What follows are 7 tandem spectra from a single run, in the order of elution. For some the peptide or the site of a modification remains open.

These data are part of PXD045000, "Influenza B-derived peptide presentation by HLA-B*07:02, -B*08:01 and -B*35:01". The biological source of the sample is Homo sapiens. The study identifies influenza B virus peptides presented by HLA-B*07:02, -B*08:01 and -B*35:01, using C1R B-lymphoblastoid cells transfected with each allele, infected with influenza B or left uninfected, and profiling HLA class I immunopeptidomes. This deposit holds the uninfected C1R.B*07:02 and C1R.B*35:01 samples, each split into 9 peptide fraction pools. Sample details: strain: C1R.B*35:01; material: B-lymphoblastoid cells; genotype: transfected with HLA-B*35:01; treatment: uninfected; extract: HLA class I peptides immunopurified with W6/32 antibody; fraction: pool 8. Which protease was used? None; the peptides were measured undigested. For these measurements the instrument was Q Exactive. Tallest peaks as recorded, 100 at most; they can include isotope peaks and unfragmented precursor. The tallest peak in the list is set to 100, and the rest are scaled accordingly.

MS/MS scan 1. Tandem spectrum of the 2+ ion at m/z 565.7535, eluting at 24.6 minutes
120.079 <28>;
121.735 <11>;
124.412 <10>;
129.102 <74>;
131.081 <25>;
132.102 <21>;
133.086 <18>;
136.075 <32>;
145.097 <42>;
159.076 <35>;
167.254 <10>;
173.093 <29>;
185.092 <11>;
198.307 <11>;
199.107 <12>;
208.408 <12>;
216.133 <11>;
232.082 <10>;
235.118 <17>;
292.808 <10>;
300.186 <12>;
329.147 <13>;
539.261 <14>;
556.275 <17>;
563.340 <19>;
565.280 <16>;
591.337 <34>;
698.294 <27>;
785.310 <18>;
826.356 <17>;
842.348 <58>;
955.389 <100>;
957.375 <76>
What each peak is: -
Proposed sequence: no peptide assigned

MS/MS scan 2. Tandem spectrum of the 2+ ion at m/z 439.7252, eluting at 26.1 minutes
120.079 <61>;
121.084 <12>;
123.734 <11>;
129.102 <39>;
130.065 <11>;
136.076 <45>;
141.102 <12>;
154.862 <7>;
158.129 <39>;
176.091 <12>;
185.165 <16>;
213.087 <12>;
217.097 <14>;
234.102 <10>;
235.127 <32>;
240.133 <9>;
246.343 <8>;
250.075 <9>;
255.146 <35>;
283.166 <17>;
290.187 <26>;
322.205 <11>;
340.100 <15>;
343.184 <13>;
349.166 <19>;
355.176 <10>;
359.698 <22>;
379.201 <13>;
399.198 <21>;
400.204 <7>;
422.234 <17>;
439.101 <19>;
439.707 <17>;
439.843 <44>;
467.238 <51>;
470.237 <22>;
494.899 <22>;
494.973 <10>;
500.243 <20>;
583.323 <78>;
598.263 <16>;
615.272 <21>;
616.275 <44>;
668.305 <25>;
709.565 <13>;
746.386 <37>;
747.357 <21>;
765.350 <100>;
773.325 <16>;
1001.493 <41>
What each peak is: -
Proposed sequence: none found

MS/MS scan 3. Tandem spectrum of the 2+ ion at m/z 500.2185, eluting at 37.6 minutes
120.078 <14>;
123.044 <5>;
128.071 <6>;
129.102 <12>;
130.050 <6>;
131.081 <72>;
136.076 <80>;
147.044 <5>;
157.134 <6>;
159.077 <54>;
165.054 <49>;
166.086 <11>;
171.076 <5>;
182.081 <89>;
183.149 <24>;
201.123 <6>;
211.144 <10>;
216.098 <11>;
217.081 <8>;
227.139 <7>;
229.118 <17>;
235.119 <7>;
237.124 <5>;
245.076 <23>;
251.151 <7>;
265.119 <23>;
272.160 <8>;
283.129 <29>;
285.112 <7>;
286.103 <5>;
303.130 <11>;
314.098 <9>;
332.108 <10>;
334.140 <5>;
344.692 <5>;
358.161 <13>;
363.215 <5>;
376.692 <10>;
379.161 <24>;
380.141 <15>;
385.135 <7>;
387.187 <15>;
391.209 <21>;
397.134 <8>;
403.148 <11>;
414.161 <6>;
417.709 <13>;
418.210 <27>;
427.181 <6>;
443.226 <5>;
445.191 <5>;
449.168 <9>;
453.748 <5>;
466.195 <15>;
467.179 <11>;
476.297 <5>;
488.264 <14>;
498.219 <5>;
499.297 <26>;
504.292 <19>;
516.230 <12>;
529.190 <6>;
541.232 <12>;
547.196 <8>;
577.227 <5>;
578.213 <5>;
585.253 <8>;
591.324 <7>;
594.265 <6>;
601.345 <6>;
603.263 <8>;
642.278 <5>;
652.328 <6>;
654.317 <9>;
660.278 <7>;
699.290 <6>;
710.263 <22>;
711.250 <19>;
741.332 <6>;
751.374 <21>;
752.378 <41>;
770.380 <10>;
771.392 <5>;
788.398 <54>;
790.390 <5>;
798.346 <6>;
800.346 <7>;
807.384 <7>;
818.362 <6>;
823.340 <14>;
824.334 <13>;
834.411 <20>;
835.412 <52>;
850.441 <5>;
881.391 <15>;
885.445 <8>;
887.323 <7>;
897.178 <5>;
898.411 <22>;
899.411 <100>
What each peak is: 182.081 y_1 +Y, 283.129 y_2 +T, 159.077 b_2 +SA, 272.160 b_3 +L, 387.187 b_4 +D, 516.230 b_5 +E, 603.263 b_6 +S, 265.119 y_2-H2O, 379.161 y_3-H2O, 380.141 y_3-NH3, 466.195 y_4-H2O, 467.179 y_4-NH3, 710.263 y_6-H2O, 711.250 y_6-NH3, 823.340 y_7-H2O, 824.334 y_7-NH3, 498.219 b_5-H2O, 585.253 b_6-H2O, 699.290 b_7-H2O, 800.346 b_8-H2O, 131.081 a_2, 303.130 SNT internal, 314.098 DES-H2O internal, 332.108 DES internal, 358.161 LDE internal, 445.191 LDES internal, 136.076 imm Y
Proposed sequence: SALDESNTY
Match confidence: 0.99

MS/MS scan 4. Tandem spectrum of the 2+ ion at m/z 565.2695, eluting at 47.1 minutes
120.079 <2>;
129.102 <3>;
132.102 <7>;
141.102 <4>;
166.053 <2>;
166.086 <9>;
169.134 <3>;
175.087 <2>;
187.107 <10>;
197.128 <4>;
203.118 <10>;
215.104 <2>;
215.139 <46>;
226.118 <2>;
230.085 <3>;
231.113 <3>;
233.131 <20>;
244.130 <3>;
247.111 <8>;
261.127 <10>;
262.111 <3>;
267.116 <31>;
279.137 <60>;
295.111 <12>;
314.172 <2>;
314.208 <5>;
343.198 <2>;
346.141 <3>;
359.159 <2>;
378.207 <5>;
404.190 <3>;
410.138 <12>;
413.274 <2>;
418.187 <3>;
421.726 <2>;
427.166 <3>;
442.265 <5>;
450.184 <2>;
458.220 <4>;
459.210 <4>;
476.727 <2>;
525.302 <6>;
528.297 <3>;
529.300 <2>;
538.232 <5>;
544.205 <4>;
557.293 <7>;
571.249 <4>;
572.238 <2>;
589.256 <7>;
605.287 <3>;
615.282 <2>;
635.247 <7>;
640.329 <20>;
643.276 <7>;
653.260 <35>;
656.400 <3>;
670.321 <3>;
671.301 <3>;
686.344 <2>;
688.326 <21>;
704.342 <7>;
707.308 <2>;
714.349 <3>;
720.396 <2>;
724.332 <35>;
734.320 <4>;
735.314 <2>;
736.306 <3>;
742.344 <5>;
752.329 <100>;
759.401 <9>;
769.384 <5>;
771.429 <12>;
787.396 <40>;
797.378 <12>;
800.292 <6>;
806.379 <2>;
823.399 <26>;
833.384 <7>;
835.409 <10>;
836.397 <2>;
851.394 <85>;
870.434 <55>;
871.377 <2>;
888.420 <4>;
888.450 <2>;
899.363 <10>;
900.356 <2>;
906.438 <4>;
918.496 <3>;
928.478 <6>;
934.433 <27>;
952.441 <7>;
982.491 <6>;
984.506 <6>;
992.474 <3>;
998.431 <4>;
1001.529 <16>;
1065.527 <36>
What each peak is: 132.102 y_1 +L, 720.396 y_6, 982.491 y_8 +FD, 295.111 b_2 +M[+15.9949]F, 410.138 b_3 +D, 538.232 b_4 +K, 653.260 b_5 +D, 998.431 b_8 +MTI, 231.113 b_2-CH4SO, 346.141 b_3-CH4SO, 635.247 b_5-H2O, 934.433 b_8-CH4SO, 267.116 a_2, 120.079 imm F
Proposed sequence: M[+15.9949]FDKDMTIL
Match confidence: 0.70

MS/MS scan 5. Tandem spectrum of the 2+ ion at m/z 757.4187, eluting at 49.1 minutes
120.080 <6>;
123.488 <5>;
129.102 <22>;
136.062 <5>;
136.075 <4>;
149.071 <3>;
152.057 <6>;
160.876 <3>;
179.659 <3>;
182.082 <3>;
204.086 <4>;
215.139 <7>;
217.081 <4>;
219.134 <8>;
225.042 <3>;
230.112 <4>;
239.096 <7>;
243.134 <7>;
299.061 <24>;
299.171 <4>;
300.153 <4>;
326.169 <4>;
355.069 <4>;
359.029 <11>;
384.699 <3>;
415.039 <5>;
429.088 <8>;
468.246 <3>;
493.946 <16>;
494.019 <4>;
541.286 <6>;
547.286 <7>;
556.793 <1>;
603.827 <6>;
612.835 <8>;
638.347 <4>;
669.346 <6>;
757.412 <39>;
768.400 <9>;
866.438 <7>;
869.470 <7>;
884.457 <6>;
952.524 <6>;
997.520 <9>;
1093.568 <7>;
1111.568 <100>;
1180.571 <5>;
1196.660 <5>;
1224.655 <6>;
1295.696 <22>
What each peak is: 219.134 y_2 +VT, 243.134 b_2 +EL, 884.457 b_8, 997.520 b_9 +I, 1111.568 b_10 +N, 1224.655 b_11 +I, 612.835 b_11(2+), 1295.696 b_12 +A, 326.169 b_3-H2O, 866.438 b_8-H2O, 1093.568 b_10-H2O, 547.286 b_10-H2O(2+), 603.827 b_11-H2O(2+), 215.139 a_2, 1196.660 a_11, 757.412 precursor(2+), 299.171 NIA internal
Proposed sequence: ELTPRTGEINIAVT
Match confidence: 0.90

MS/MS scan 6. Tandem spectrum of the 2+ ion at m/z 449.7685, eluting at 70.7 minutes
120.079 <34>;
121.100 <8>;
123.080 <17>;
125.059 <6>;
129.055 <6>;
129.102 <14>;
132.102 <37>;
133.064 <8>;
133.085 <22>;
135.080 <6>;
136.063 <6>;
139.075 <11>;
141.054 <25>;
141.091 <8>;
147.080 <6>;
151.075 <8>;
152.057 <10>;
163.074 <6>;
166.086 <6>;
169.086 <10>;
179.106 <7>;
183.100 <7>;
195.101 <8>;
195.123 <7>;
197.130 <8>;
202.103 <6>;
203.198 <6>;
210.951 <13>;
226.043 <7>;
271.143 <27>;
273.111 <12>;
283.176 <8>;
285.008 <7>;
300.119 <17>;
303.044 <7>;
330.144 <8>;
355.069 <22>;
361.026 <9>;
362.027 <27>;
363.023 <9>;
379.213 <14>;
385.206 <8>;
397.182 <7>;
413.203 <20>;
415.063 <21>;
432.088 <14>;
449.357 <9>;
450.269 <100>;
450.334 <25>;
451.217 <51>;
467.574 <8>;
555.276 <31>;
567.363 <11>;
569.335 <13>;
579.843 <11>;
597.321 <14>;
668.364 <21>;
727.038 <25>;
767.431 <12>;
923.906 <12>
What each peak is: -
Proposed sequence: unknown

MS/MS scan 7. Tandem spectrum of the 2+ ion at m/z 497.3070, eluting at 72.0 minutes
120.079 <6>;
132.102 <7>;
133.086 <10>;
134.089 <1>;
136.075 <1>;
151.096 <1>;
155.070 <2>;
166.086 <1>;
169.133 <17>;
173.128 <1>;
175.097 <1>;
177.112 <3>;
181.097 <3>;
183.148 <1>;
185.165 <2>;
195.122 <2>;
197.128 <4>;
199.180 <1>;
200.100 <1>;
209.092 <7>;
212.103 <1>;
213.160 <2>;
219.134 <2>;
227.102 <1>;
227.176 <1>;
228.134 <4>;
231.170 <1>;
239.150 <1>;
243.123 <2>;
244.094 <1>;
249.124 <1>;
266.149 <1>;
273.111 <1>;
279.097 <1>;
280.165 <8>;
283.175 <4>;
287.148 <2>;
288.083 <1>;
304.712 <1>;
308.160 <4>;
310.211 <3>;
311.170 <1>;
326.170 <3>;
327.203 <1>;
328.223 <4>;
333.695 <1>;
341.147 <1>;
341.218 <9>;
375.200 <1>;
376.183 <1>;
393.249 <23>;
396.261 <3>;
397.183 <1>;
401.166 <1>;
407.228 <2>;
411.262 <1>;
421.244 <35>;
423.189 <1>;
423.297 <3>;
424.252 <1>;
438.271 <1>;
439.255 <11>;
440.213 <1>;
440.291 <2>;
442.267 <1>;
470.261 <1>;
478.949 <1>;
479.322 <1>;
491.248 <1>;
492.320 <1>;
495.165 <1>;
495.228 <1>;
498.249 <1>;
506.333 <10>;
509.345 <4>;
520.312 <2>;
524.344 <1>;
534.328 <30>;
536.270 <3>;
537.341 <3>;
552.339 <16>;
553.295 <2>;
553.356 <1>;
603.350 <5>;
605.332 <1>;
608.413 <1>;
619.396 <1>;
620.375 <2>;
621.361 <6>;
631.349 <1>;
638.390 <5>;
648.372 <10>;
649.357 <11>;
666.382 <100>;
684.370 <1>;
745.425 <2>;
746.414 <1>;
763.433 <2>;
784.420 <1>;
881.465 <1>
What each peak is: 132.102 y_1 +L, 231.170 y_2 +V, 328.223 y_3 +P, 442.267 y_4 +N, 227.102 b_2 +EP, 326.170 b_3 +V, 439.255 b_4 +L, 552.339 b_5 +I, 666.382 b_6 +N, 763.433 b_7 +P, 213.160 y_2-H2O, 310.211 y_3-H2O, 424.252 y_4-H2O, 209.092 b_2-H2O, 308.160 b_3-H2O, 421.244 b_4-H2O, 534.328 b_5-H2O, 648.372 b_6-H2O, 649.357 b_6-NH3, 745.425 b_7-H2O, 746.414 b_7-NH3, 411.262 a_4, 524.344 a_5, 638.390 a_6, 169.133 PV-CO internal, 197.128 PV internal, 199.180 LI-CO internal, 212.103 NP internal, 227.176 LI internal, 228.134 IN internal, 311.170 NPV internal, 341.218 LIN internal, 423.297 PVLI internal, 438.271 LINP internal, 537.341 PVLIN internal
Proposed sequence: EPVLINPVL
Match confidence: 0.98